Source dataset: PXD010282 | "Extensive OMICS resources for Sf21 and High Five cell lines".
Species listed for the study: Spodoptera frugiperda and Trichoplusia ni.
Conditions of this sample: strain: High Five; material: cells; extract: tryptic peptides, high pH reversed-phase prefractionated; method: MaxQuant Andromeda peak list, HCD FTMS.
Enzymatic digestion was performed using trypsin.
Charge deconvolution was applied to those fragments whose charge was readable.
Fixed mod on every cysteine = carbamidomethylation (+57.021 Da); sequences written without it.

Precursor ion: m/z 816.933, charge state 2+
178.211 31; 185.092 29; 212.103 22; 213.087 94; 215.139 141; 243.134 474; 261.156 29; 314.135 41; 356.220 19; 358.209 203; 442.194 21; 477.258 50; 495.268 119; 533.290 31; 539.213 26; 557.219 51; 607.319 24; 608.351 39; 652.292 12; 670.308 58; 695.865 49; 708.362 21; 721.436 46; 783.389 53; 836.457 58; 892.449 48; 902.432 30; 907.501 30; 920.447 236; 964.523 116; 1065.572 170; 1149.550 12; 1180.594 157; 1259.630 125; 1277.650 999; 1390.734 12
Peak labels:
* 261.156 = y2
* 358.209 = y3
* 495.268 = y4
* 608.351 = y5
* 721.436 = y6
* 836.457 = y7
* 907.501 = y8
* 964.523 = y9
* 1065.572 = y10
* 533.290 = y10++
* 1180.594 = y11
* 1277.650 = y12
* 1390.734 = y13
* 695.865 = y13++
* 243.134 = b2
* 356.220 = b3
* 477.258 = y4-H2O
* 1259.630 = y12-H2O
* 708.362 = b7-H2O
* 215.139 = a2
* 185.092 = int. PD-CO
* 212.103 = int. PN
* 213.087 = int. PD
* 314.135 = int. PDT
* 442.194 = int. PDTGA
* 557.219 = int. PDTGAD
Proposed peptide: LEIPDTGADIIHPNK, probability 99%
Elemental formula: C72H117N19O24
Calculated mass: 1631.8519 Da
Intensity explained: 86%
Protein's organism: Trichoplusia ni
Precursor neutral mass: 1631.851 Da